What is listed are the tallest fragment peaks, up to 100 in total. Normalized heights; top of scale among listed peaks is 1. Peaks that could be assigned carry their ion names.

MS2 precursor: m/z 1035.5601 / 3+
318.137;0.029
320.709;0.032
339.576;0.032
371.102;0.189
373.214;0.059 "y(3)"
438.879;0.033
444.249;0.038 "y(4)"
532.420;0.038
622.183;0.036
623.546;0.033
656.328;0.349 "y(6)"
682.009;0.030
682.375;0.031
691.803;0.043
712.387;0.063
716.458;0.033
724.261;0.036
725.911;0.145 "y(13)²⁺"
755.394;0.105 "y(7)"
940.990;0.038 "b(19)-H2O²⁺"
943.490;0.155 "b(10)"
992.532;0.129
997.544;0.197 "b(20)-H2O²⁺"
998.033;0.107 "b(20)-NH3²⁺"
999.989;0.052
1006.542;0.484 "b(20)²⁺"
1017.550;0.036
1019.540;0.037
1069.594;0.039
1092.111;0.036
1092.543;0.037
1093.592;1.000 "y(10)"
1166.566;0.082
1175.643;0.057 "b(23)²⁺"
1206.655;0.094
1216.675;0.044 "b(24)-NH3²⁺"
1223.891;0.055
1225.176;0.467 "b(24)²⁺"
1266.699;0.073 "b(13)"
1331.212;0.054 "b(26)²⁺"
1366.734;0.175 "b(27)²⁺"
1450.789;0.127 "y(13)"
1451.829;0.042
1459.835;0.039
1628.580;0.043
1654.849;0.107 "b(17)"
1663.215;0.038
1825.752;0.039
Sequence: KGGQTVDSGLPLLSVSDPFIPLQVPDAPEK, 0.90
Bond coverage: 8 of 29
Protein: AP2-associated protein kinase 1 (AAK1, Q2M2I8)
Residues: 761-790
Measured neutral mass: 3103.658 Da

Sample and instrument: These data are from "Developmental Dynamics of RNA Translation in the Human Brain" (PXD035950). Species sampled: Homo sapiens. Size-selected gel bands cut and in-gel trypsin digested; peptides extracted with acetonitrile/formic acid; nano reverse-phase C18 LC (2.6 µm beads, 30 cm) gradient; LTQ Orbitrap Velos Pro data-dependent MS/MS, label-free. Recorded for this sample: material: cerebral cortex; time: adult. The protease used was trypsin. Fragmentation by CID; spectra measured on LTQ Orbitrap Velos.